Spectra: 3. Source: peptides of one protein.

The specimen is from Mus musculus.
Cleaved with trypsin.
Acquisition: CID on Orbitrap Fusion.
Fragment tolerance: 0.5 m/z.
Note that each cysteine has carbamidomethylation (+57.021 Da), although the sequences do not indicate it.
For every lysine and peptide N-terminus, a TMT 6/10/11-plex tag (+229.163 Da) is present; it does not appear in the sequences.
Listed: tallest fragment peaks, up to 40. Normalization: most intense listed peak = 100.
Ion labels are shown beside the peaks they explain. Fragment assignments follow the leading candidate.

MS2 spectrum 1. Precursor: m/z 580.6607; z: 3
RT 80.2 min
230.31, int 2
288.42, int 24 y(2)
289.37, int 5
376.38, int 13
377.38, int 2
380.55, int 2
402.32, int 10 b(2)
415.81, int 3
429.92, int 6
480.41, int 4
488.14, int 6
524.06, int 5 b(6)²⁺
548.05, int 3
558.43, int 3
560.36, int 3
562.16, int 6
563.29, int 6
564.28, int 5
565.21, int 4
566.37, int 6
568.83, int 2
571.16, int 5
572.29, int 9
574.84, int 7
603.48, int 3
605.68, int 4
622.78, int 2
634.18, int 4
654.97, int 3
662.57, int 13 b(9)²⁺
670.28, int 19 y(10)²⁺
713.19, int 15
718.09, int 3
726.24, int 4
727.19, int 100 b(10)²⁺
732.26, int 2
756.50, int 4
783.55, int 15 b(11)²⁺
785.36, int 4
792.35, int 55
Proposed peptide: GDKVTSYGGELR
Confidence: 0.98

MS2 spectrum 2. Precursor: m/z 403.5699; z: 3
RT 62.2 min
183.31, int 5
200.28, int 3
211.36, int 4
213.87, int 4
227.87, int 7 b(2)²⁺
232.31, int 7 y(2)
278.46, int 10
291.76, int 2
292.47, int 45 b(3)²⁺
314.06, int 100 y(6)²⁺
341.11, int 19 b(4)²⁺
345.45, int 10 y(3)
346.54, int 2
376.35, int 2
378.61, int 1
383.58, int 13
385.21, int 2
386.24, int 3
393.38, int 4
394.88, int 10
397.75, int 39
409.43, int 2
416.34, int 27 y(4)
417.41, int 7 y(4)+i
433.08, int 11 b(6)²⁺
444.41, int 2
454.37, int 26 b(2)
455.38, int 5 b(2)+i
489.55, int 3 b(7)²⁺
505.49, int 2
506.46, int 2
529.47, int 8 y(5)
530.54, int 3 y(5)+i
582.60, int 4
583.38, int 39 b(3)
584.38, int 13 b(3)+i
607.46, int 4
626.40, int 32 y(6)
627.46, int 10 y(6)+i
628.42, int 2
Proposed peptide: SHEPLALGR
Confidence: 0.99

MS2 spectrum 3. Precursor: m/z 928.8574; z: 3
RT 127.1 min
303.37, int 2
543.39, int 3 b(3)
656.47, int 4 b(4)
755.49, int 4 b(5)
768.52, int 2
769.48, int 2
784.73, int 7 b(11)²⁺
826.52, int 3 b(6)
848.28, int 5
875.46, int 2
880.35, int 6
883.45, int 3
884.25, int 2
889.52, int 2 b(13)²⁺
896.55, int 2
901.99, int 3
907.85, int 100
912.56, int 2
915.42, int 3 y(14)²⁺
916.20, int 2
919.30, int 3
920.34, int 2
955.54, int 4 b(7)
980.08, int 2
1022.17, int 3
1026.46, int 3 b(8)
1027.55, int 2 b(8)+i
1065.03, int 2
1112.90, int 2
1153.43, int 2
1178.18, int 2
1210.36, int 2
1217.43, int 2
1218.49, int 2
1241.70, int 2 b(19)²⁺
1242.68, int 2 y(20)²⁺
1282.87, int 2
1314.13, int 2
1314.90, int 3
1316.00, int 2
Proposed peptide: AELLVAEAPSKPIM(ox)VTVEEQR
Confidence: 0.99

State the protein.
Basement membrane-specific heparan sulfate proteoglycan core protein (Hspg2, Q05793).